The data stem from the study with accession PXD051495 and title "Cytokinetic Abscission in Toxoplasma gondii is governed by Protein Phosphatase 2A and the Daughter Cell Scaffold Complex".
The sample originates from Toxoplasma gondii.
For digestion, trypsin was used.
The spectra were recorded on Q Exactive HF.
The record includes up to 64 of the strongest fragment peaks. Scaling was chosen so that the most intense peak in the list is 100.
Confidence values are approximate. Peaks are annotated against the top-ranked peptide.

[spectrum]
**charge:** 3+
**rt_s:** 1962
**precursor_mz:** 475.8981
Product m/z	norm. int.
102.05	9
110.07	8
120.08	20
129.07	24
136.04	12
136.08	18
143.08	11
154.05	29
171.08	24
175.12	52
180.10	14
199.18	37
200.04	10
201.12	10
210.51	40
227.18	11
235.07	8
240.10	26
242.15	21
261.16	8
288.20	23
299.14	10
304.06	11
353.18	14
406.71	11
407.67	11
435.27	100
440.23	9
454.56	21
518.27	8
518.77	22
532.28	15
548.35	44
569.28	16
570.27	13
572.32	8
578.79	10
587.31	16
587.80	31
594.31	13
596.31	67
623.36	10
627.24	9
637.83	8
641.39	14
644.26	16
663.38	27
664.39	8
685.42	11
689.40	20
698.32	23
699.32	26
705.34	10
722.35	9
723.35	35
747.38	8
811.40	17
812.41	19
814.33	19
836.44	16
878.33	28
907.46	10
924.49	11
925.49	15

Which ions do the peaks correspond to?
  175.12 y1
  288.20 y2
  435.27 y3
  548.35 y4
  663.38 y5
  532.28 y8++
  596.31 y9++
  235.07 b2
  878.33 b7
  587.31 y9-H2O++
  587.80 y9-NH3++
  171.08 b2-CH4SO
  814.33 b7-CH4SO
  454.56 precursor-CH4SO+++
  102.05 immonium E
  120.08 immonium F

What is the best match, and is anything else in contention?
SM[Oxidation]QRDEDIFLR (near certain, 99%)
Likely co-fragmented peptide: EQLQLLEEQHR, 3+, precursor 474.92. Ions: y3 440.23, y4 569.28, y5 698.32, y6 811.40, y7 924.49